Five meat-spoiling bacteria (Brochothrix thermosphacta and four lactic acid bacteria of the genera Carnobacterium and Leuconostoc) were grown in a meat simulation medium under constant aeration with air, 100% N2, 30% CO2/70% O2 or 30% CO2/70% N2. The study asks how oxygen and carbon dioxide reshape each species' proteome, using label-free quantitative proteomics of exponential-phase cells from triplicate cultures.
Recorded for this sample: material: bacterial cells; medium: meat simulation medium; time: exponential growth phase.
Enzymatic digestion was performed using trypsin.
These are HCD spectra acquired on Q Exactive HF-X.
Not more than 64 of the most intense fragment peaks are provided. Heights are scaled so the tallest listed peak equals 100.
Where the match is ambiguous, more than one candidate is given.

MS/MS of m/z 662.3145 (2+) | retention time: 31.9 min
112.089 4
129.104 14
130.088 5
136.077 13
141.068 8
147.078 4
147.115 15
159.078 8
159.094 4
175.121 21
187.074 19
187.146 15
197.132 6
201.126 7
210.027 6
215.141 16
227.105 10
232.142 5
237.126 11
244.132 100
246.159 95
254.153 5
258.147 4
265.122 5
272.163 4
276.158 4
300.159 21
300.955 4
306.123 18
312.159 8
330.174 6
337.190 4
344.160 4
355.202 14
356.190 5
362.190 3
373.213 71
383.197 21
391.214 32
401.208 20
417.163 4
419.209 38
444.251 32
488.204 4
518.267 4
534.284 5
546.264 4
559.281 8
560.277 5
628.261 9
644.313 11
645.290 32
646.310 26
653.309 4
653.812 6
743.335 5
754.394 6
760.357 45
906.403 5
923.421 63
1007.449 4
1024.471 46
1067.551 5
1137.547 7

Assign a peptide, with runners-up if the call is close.
ADLTYNSDAPEK
Conf.: 99%

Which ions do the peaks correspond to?
y1-18 (129.104) | y1-17 (130.088) | Y immonium (136.077) | y1 (147.115) | a2 (159.078) | b2 (187.074) | int LT-28 (187.146) | int LT-18 (197.132) | int LT (215.141) | int PE (227.105) | int TY-28 (237.126) | y2-18 (258.147) | int TY (265.122) | a3 (272.163) | y2 (276.158) | b3 (300.159) | y3-18 (355.202) | y3-17 (356.190) | y3 (373.213) | b4-18 (383.197) | b4 (401.208) | y4 (444.251) | b5-18 (546.264) | y5 (559.281) | y10-18^2+ (560.277) | y6 (646.310) | p-18^2+ (653.309) | p-18^2+ isotope (653.812) | y7-17 (743.335) | y7 (760.357) | y8-17 (906.403) | y8 (923.421) | y9-17 (1007.449) | y9 (1024.471) | y10 (1137.547)

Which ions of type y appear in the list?
y1, y2, y3, y4, y5, y6, y7, y8, y9 and y10.

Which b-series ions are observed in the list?
b2, b3 and b4.

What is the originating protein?
ABC transporter ATP-binding protein (KII88_01765, A0AB35FXC8, Leuconostoc gelidum), residues 313 to 324.

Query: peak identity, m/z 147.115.
At m/z 147.115: y1, corresponding to the last residue (K), charge 1+.